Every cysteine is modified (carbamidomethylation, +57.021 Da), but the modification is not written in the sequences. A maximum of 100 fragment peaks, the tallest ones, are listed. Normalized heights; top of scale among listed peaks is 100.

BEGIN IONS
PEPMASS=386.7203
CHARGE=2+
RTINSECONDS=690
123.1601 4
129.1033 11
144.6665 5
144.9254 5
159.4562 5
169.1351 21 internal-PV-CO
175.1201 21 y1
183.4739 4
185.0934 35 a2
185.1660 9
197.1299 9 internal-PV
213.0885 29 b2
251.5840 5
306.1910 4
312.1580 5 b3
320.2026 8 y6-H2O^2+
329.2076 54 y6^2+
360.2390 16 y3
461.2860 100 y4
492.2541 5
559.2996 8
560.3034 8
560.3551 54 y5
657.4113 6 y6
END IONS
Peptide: DPVTGKR 99%
PTMs: none
Elemental formula: C32H57N11O11
Matched intensity: 83%
Bonds covered: 5 of 6
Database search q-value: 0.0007
Source protein: Protein 4.1 homolog isoform X1 (LOC113494423, A0A7E5VJS5)
Residues: 1610-1616
Observed mass: 771.426 Da
Residues whose order the peaks leave open: G5-K6

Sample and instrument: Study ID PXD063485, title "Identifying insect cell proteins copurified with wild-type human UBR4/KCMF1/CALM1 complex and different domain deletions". Species of origin: Trichoplusia ni. Sample conditions: strain: High Five cells; material: purified recombinant human UBR4/KCMF1/CALM1 complex with copurified insect proteins; extract: HisTrap affinity and size-exclusion purification. Digestion enzyme: trypsin. The mass spectrometer used was Orbitrap Exploris 480, with HCD as the fragmentation method.